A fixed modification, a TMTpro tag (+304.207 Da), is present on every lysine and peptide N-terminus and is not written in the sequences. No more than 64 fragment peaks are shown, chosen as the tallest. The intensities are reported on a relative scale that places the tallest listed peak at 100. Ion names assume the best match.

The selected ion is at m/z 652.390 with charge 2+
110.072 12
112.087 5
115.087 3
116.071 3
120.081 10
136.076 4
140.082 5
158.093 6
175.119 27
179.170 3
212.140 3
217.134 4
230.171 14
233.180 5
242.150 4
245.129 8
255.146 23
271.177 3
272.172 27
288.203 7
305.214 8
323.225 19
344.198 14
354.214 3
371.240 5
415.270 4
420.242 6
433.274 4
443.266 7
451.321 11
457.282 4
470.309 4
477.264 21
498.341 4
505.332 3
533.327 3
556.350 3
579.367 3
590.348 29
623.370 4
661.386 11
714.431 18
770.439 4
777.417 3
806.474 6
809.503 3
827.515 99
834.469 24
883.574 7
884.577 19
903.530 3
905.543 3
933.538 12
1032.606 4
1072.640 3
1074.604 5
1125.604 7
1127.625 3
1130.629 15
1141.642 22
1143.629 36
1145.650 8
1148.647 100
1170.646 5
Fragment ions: 112.087 (imm R-17); 120.081 (imm F); 158.093 (y(1)-17); 175.119 (y(1)); 217.134 (internal PF-28); 245.129 (internal PF); 255.146 (y(2)-17); 272.172 (y(2)); 305.214 (whole tag); 344.198 (internal PFV); 354.214 (y(3)-17); 371.240 (y(3)); 443.266 (internal PFVV); 457.282 (internal LPFV); 470.309 (y(4)); 477.264 (b(2)); 590.348 (b(3)); 714.431 (y(6)); 806.474 (a(5)); 827.515 (y(7)); 834.469 (b(5)); 905.543 (a(6)); 933.538 (b(6)); 1032.606 (b(7))
Assignment: GDLPFVVPR
Estimated probability: 0.99
Modified residues: only the fixed ones
Theoretical neutral mass: 1302.7621 Da
Matched intensity: 49%
Source protein: Myosin-9 (MYH9, P35579)
Protein positions: 1924-1932

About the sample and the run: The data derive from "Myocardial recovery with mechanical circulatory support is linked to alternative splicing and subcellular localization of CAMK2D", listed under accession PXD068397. Source species: Homo sapiens. Protease: trypsin. Recorded on Q Exactive HF-X. Note that fragments of known charge are reported as if singly charged.